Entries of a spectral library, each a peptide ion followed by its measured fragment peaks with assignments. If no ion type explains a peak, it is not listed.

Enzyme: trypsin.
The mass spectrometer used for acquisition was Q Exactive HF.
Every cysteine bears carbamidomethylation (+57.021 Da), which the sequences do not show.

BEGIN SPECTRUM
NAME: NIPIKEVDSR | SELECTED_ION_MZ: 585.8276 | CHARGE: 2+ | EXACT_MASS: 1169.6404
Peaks
175.119 155 [y1]
183.149 269 [int. IP-CO]
200.139 897 [a2]
211.145 95 [int. IP]
228.134 118 [b2]
245.125 28 [y2-NH3]
262.151 501 [y2]
339.239 51 [int. PIK]
367.196 88 [y6^2]
377.177 29 [y3]
423.737 56 [y7^2]
468.282 42 [int. PIKE]
472.264 562 [y8^2]
476.251 44 [y4]
605.289 189 [y5]
733.381 401 [y6]
846.472 139 [y7]
926.484 42 [y8-NH3]
943.521 1000 [y8]
END SPECTRUM
Assignment confidence: 0.99

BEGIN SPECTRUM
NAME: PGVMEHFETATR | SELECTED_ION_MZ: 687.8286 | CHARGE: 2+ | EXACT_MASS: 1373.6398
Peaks
120.081 174 [Imm-F]
127.086 71 [a2]
155.081 976 [b2]
158.092 47 [y1-NH3]
175.119 386 [y1]
226.154 212 [a3]
254.150 805 [b3]
259.140 44 [y2-NH3]
261.089 82 [int. ME]
267.108 66 [int. EH]
347.203 81 [y3]
357.193 115 [a4]
385.190 131 [b4]
398.149 77 [int. MEH]
431.214 345 [y7^2]
448.250 216 [y4]
486.237 58 [a5]
495.735 81 [y8^2]
514.232 149 [b5]
561.255 188 [y9^2]
577.293 281 [y5]
610.785 100 [y10^2]
623.296 101 [a6]
639.300 252 [y11^2]
651.289 162 [b6]
678.816 78 [prec-H2O^2]
679.321 108 [prec-H2O^2 iso1]
724.362 714 [y6]
798.363 60 [b7]
844.399 48 [y7-NH3]
861.420 1000 [y7]
972.449 84 [y8-H2O]
990.462 691 [y8]
1121.503 598 [y9]
1277.587 183 [y11]
END SPECTRUM
Assignment confidence: 0.99